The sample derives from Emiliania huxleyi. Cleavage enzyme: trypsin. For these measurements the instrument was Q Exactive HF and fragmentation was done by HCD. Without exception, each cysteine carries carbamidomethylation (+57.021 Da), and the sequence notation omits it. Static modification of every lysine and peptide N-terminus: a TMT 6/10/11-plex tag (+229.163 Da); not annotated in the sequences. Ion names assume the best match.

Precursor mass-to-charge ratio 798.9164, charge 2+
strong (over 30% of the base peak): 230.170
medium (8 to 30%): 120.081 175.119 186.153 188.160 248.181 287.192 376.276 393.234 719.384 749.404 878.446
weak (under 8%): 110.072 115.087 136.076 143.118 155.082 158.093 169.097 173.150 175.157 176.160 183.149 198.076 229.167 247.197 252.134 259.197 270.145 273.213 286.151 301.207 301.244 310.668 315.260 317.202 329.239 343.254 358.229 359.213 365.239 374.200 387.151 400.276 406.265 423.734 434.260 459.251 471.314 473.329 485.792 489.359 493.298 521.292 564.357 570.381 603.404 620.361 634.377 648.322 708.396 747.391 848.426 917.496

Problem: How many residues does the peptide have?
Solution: Number of residues: 13.

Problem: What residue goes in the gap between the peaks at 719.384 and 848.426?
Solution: The two peaks differ by 129.042; this matches glutamate (E), residue mass 129.043.

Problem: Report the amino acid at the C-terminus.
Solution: It is arginine (R).

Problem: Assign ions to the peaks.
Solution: {"y1 +R": 175.12, "y7": 719.38, "y8 +E": 848.43, "b1 +G": 287.19, "b2 +F": 434.26, "b3 +S": 521.29, "b4 +L": 634.38, "b5 +D": 749.40, "b6 +E": 878.45, "y1-17": 158.09, "y3-17": 286.15, "a1": 259.20, "a2": 406.27, "a3": 493.30, "PAT-18 internal": 252.13, "PAT internal": 270.15, "imm F": 120.08, "tag ion": 230.17}

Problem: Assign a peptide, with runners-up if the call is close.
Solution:
- GFSLDEPATFAGR	99%

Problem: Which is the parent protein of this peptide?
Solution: Histidine kinase/HSP90-like ATPase domain-containing protein (EHUX00137_LOCUS41615, A0A7S3X1I3), residues 667 to 679 (not unique: other genes encoding it, 2).